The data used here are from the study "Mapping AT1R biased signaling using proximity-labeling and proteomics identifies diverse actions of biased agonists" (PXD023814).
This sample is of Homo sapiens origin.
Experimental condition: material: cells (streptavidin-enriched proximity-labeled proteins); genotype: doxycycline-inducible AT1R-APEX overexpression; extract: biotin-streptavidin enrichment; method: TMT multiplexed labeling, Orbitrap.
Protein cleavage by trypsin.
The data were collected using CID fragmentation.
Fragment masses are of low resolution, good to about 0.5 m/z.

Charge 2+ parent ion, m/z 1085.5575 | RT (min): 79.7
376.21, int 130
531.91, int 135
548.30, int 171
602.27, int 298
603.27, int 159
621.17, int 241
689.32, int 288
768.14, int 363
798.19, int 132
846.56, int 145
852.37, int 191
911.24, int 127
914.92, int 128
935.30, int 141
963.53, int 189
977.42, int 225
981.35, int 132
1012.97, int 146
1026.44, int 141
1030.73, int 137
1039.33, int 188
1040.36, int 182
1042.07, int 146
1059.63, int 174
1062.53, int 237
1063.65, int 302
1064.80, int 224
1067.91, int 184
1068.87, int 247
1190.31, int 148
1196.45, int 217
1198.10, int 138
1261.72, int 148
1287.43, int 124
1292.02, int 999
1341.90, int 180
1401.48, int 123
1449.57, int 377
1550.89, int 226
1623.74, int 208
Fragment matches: 376.21 = y1 +K[TMT6plex], 548.30 = y3 +TA, 1026.44 = y7, 621.17 = b3 +[TMT6plex]-EFD, 768.14 = b4 +F, 981.35 = b7 +AAA
Best match: [TMT6plex]-EFDFAAAYSYLDTAK[TMT6plex]
Confidence in the match: 90%
Calculated monoisotopic mass: 2169.1036 Da
Error: -1.4 ppm
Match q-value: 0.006
From protein: Secernin-3 (SCRN3, Q0VDG4)
Protein positions: 218-232
Measured neutral mass: 2169.100 Da
Order taken from the database: E1-D3, S9-D12, T13-A14